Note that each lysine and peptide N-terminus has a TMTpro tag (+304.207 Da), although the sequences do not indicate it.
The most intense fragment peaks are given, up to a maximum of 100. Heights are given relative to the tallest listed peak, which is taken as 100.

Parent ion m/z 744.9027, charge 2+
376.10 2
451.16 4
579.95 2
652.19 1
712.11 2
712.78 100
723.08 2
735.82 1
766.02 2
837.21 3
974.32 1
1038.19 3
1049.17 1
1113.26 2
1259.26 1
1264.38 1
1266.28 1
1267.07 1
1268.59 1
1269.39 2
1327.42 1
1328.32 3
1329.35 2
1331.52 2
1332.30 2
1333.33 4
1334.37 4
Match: AM[Oxidation]EAWEK
How sure: 90%
Also possible: none
Modified residues: oxidation on M2
Precursor error: -2.1 ppm
Bonds covered: 4 of 6
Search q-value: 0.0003
Explained peaks:
451.16  y1
579.95  y2
723.08  b4
766.02  y3
837.21  y4
1038.19  b6

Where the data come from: organism=Bacillus phage SPO1. Sample conditions: material: phage-infected cell lysate; extract: soluble protein after heat treatment (PISA); multiplexed conditions: buffer control, 3′3′-cGAMP 200 µM, 3′3′-cGG 200 µM; heat gradient 48–58 °C. Protease used: trypsin. Measured on Orbitrap Eclipse (CID). Fragment masses are of low resolution, good to about 0.5 m/z.